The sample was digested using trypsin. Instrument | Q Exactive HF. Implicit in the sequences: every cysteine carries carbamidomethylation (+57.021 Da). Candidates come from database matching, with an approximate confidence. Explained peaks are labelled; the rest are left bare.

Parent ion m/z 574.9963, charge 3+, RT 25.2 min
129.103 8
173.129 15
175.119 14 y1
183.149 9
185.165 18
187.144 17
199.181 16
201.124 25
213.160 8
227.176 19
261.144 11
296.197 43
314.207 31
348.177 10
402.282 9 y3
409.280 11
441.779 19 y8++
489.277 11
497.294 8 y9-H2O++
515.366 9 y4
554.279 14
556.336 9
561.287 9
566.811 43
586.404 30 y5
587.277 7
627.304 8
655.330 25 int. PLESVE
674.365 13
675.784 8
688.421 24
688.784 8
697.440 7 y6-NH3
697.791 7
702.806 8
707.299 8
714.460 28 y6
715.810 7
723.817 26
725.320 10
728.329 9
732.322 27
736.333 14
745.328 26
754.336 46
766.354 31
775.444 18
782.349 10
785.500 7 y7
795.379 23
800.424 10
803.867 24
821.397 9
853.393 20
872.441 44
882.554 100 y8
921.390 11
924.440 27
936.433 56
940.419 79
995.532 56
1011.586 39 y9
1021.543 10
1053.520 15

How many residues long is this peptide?
A total of 16 residues.

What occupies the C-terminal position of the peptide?
Arginine [R].

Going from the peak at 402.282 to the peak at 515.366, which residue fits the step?
The observed gap, 113.084, agrees with the residue mass of leucine or isoleucine (L/I), 113.084.

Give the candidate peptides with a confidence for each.
SVPLESVEPAQAIVKR
Chance of being right: 0.99
Close rivals: -